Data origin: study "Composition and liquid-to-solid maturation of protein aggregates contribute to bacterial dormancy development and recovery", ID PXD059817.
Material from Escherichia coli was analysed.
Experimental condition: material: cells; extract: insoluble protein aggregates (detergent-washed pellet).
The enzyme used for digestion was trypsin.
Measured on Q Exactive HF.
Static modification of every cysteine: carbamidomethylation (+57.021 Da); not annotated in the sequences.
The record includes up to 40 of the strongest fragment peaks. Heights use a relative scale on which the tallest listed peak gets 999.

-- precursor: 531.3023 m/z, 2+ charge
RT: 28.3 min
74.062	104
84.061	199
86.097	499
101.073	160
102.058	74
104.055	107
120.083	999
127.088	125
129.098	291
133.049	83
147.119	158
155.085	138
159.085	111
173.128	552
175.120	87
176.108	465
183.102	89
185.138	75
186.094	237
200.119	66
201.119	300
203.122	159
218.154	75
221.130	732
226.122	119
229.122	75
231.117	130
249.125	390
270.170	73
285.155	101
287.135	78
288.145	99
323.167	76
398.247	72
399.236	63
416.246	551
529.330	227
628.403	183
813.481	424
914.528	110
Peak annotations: 86.10 [imm L/I], 120.08 [imm F], 218.15 [y2], 221.13 [a2], 249.13 [b2], 285.16 [int(GQV)], 287.14 [int(TGQ)], 398.25 [y4-18], 416.25 [y4], 529.33 [y5], 628.40 [y6], 813.48 [y8], 914.53 [y9]
Proposed sequence: FTGQVLPTAK, probability 0.99
Monoisotopic mass: 1060.5917 Da
Error: -1.6 ppm
Matched intensity: 51%
Cleavages seen: 6 of 9
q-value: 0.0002
Protein's organism: Escherichia coli
Order not shown by the fragments: G3-Q4, P7-T8, A9-K10